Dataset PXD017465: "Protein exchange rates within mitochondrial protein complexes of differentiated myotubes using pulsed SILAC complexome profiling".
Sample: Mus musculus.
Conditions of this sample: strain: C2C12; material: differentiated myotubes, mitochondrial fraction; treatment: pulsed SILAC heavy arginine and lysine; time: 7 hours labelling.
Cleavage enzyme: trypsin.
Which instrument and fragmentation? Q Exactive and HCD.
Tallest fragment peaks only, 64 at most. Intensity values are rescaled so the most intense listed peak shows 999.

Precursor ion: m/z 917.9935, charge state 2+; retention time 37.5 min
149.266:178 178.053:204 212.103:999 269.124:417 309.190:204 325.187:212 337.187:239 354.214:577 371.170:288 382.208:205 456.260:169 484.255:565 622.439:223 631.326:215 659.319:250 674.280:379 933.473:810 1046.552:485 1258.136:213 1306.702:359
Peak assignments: 933.47 -> y(8); 1046.55 -> y(9) +L; 1306.70 -> y(11) +FI; 212.10 -> b(2) +[+57.0215]-GP; 269.12 -> b(3) +G; 382.21 -> b(4) +L; 354.21 -> a(4); 484.26 -> internal ILPC[+57.0215]; 674.28 -> internal PC[+57.0215]TDSL
Best hit: [+57.0215]-GPGLFFILPC[+57.0215]TDSLIK (0.25)
Neutral mass: 1833.972 Da